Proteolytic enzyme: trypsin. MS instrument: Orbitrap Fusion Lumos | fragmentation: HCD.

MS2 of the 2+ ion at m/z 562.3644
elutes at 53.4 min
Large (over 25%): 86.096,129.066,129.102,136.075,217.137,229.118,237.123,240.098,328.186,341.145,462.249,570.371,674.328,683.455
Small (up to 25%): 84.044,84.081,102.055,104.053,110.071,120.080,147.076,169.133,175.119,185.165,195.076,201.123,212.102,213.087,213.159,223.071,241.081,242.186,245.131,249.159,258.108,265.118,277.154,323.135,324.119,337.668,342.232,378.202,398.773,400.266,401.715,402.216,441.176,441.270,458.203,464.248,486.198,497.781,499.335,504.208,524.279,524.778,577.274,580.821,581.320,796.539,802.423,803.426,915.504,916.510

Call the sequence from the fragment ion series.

In neutral form, the 2+ precursor at m/z 562.3644 has a mass of 1122.714 Da.

We read the y series from the C-terminus, starting from water plus a proton (19.018):
y1 175.119: +156.101 = R
y3 400.266: +225.147 = a gap, perhaps K + P
y4 499.335: +99.069 = V
y5 570.371: +71.036 = A
y6 683.455: +113.084 = L/I
y7 796.539: +113.084 = L/I
What remains between the final y ion and the whole peptide (MH+)? 327.18 = a stretch that the mass alone does not identify

Here is the b series, read from the N-terminus and starting from a proton (1.007):
b2 229.118: +228.111 = a gap, perhaps D + L/I, or E + V, or M + P
b3 328.186: +99.068 = V
b4 441.270: +113.084 = L/I

Result: (228.111 Da)VLLAV(225.147 Da)R, incomplete where a mass is shown. Read L as L or I.

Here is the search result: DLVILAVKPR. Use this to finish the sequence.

DL accounts for the 228.111 gap (calc. 228.111).
KP accounts for the 225.147 gap (calc. 225.148).
The whole peptide comes to 1122.712 Da, against 1122.714 measured.

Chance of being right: 99%
Peak identities: 175.119 (y1 +R); 400.266 (y3 +KP); 499.335 (y4 +V); 570.371 (y5 +A); 683.455 (y6 +L); 342.232 (y6(2+)); 796.539 (y7 +I); 398.773 (y7(2+)); 229.118 (b2 +DL); 328.186 (b3 +V); 441.270 (b4 +I); 201.123 (a2); 84.081 (imm K-NH3); 86.096 (imm L/I)